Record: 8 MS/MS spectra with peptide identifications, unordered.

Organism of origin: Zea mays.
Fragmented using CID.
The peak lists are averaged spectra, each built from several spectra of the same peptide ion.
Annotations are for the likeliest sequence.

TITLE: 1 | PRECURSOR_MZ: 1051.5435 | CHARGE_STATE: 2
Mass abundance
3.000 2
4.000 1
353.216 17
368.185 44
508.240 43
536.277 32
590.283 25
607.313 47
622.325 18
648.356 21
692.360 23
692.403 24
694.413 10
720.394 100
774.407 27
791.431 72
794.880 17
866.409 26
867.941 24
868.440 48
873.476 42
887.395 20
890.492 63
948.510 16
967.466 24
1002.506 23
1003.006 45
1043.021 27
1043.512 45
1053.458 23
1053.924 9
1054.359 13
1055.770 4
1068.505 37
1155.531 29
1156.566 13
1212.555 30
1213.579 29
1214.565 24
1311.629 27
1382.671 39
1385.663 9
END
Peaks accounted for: 353.216: int(PAAI) | 368.185: b4 | 508.240: int(PGNPAA) | 536.277: b6 | 590.283: b7-NH3 | 607.313: b7 | 648.356: y6 | 692.403: a8 | 720.394: b8 | 774.407: b9-NH3 | 791.431: b9 | 866.409: y8 | 867.941: y18²⁺ | 868.440: y18²⁺ 13C | 873.476: b10-NH3 | 890.492: b10 | 967.466: y9 | 1043.021: parent-NH3²⁺ | 1043.512: parent-NH3²⁺ 13C | 1068.505: y10 | 1155.531: y11 | 1212.555: y12 | 1311.629: y13 | 1382.671: y14
Proposed sequence: VPGNPAAIAVGSTTMSSTEALK
ID confidence: 99%
Modifications: none
Intensity explained: 75%
Order not shown by the fragments: V1-N4, P5-A6, M15-S16, S17-K22

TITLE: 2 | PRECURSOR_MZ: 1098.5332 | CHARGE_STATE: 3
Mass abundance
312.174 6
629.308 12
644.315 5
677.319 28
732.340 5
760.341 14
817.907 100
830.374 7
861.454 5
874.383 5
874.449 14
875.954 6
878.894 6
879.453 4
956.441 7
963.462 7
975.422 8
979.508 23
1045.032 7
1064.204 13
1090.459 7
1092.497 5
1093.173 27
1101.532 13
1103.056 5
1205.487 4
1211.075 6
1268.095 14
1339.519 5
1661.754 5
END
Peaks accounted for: 312.174: y2 | 629.308: b6 | 677.319: y12²⁺ | 732.340: a7 | 760.341: b7 | 817.907: y15²⁺ | 874.383: b8 | 874.449: y16²⁺ | 975.422: b9 | 979.508: y18²⁺ | 1045.032: y19²⁺ | 1090.459: b10 | 1092.497: parent-H2O³⁺ | 1205.487: b11
Proposed sequence: VSLEEAMNTDDMPLIPALPVSAQDAMEIHR
ID confidence: 90%
Modifications: none
Intensity explained: 64%
Order not shown by the fragments: V1-A6, P13-L14, P16-L18, P19-I28, H29-R30

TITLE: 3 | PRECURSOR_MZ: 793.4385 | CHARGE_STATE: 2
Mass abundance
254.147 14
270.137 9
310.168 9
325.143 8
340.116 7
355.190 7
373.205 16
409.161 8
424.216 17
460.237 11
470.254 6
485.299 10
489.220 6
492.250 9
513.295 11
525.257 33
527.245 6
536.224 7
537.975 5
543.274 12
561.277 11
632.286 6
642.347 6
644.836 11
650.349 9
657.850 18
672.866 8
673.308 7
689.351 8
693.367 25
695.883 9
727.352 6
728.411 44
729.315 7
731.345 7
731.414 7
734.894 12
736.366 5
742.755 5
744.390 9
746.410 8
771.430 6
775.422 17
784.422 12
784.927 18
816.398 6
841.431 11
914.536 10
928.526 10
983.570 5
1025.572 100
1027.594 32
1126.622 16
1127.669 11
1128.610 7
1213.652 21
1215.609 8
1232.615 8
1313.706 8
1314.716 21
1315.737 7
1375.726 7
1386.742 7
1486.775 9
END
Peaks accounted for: 254.147: b3-H2O | 355.190: b4-H2O | 373.205: b4 | 460.237: b5 | 492.250: int(PSLGH) | 513.295: y9²⁺ | 543.274: b6-H2O | 561.277: b6 | 657.850: y12²⁺ | 693.367: y13²⁺ | 727.352: b8-H2O | 728.411: y6 | 734.894: y14-H2O²⁺ | 784.422: parent-H2O²⁺ | 784.927: parent-NH3²⁺ | 928.526: y8 | 1025.572: y9 | 1126.622: y10 | 1213.652: y11 | 1314.716: y12 | 1315.737: y12 13C | 1486.775: y14
Proposed sequence: VTATSTPSLGHFLVR
ID confidence: 99%
Modifications: none
Intensity explained: 51%
Order not shown by the fragments: S8-L9, G10-R15

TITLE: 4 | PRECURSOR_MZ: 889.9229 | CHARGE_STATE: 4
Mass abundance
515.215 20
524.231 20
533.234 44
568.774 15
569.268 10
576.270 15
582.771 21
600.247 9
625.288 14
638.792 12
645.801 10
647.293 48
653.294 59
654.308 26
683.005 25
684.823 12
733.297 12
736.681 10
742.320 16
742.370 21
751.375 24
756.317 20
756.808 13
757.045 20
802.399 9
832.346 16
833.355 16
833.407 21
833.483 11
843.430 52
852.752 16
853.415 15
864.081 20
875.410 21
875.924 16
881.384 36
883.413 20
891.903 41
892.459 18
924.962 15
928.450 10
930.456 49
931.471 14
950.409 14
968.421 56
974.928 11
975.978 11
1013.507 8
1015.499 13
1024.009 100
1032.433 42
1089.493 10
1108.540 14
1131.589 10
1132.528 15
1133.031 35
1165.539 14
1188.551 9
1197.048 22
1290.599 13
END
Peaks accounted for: 524.231: b9-H2O²⁺ | 533.234: b9²⁺ | 576.270: y4 | 582.771: b10²⁺ | 645.801: y11²⁺ | 647.293: b11²⁺ | 653.294: b5 | 654.308: b5 13C | 683.005: y18³⁺ | 843.430: y7 | 881.384: b7 | 924.962: y16²⁺ | 930.456: y8 | 931.471: y8 13C | 950.409: b8-H2O | 968.421: b8 | 1015.499: y18-NH3²⁺ | 1024.009: y18²⁺ | 1132.528: y20²⁺ | 1133.031: y20²⁺ 13C | 1188.551: y21-NH3²⁺ | 1197.048: y21²⁺ | 1290.599: y11
Proposed sequence: WSEHLPMSPVEGC[Carbamidomethyl]PTVFQAIC[Carbamidomethyl]SLSPGIHEYK
ID confidence: 90%
Modifications: carbamidomethylation on C13 and carbamidomethylation on C21
Intensity explained: 54%
Order not shown by the fragments: W1-L5, P6-M7, G12-C13, P14-T15, V16-I20, C21-L23, P25-I27, H28-K31

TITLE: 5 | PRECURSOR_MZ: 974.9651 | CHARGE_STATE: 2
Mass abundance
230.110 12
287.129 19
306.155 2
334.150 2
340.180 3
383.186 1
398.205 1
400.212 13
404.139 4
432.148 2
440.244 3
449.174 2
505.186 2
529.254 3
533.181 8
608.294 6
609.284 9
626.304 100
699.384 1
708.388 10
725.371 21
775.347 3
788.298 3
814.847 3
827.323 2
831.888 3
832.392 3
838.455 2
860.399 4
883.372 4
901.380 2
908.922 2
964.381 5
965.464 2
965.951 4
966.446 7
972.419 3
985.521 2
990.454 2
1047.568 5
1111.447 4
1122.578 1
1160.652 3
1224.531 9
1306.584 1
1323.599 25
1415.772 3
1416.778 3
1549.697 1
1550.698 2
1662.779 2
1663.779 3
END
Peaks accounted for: 230.110: y2 | 287.129: y3 | 306.155: a2 | 334.150: b2 | 340.180: int(PEL) | 383.186: y4-NH3 | 400.212: y4 | 449.174: b3 | 529.254: y5 | 608.294: y6-H2O | 609.284: y6-NH3 | 626.304: y6 | 725.371: y7 | 775.347: b12²⁺ | 827.323: b6 | 831.888: b13²⁺ | 832.392: b13²⁺ 13C | 838.455: y8 | 860.399: b14²⁺ | 908.922: b15²⁺ | 964.381: b7 | 965.951: parent-H2O²⁺ | 966.446: parent-NH3²⁺ | 985.521: y9 | 1111.447: b8 | 1122.578: y10 | 1224.531: b9 | 1323.599: b10 | 1549.697: b12 | 1550.698: b12 13C | 1662.779: b13 | 1663.779: b13 13C
Proposed sequence: WFDTNYHFIVPELGPN
ID confidence: 99%
Modifications: none
Intensity explained: 81%
Order not shown by the fragments: W1-F2, T4-Y6

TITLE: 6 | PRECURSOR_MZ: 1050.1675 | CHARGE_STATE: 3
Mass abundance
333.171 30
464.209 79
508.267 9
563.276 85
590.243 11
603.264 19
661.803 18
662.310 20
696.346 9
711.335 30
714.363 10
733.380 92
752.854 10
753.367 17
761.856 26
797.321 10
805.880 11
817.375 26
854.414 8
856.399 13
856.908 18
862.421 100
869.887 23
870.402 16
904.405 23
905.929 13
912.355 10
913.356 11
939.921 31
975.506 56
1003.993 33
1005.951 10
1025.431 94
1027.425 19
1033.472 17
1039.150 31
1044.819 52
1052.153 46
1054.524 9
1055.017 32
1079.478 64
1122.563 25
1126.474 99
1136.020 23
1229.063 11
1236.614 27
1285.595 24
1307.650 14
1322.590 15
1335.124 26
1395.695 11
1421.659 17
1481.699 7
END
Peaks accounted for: 333.171: y3 | 464.209: y4 | 563.276: y5 | 733.380: y7 | 797.321: b8 | 805.880: y15²⁺ | 856.399: y16²⁺ | 856.908: y16²⁺ 13C | 862.421: y8 | 905.929: y17²⁺ | 912.355: b9 | 913.356: b9 13C | 975.506: y9 | 1025.431: b10 | 1122.563: y10 | 1126.474: b11 | 1236.614: y11 | 1307.650: y12 | 1335.124: y25²⁺ | 1481.699: y14
Proposed sequence: VGPPEDDSDITP[Oxidation]VVTESSANFIEGLVMDAK
ID confidence: 98%
Modifications: oxidation on P12
Intensity explained: 53%
Source protein: NADP-dependent glyceraldehyde-3-phosphate dehydrogenase (GPN1, Q43272)
Location: 329-358
Order not shown by the fragments: V1-E5, D6-S8, P12-V13, G24-L25, D28-K30

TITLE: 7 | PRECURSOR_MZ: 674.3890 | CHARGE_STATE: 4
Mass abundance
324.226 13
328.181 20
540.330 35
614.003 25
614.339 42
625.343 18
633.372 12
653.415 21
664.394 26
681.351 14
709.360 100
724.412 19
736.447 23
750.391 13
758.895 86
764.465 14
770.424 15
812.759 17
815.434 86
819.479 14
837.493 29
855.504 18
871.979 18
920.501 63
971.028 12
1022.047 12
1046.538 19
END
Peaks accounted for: 324.226: int(PIL) | 328.181: int(VLD) | 540.330: b5 | 614.003: y16³⁺ | 614.339: y16³⁺ 13C | 633.372: y5 | 653.415: b6 | 709.360: y12²⁺ | 736.447: b7-H2O | 750.391: y13-NH3²⁺ | 758.895: y13²⁺ | 770.424: y6 | 815.434: y14²⁺ | 837.493: b8-H2O | 855.504: b8 | 871.979: y15²⁺ | 920.501: y16²⁺ | 971.028: y17²⁺ | 1046.538: y8
Proposed sequence: VLVLDITTPILVGSQVEFHIHHVK
ID confidence: 90%
Modifications: none
Intensity explained: 83%
Order not shown by the fragments: V1-D5, G13-V16, E17-F18, I20-K24

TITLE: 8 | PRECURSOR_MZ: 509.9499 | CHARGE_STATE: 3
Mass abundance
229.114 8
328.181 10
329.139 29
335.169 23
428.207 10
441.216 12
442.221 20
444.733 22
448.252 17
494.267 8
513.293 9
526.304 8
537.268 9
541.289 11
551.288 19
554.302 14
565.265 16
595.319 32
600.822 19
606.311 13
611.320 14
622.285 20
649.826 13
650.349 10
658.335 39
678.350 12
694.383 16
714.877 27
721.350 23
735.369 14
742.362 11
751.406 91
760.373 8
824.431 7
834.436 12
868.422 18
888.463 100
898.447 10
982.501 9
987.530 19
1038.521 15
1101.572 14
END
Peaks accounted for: 229.114: int(LD) | 328.181: b3 | 329.139: int(DVN) | 335.169: y3 | 428.207: int(DVNV) | 441.216: int(HGVF) | 442.221: int(LDVN) | 444.733: y8²⁺ | 448.252: y4 | 494.267: y9²⁺ | 513.293: a5 | 541.289: b5 | 551.288: y10²⁺ | 595.319: y5 | 600.822: y11²⁺ | 649.826: y12-NH3²⁺ | 658.335: y12²⁺ | 694.383: y6 | 714.877: y13²⁺ | 751.406: y7 | 834.436: b8 | 888.463: y8 | 987.530: y9 | 1101.572: y10
Proposed sequence: VLDVNVHGVFLGMK
ID confidence: 99%
Modifications: none
Intensity explained: 72%
Order not shown by the fragments: G12-K14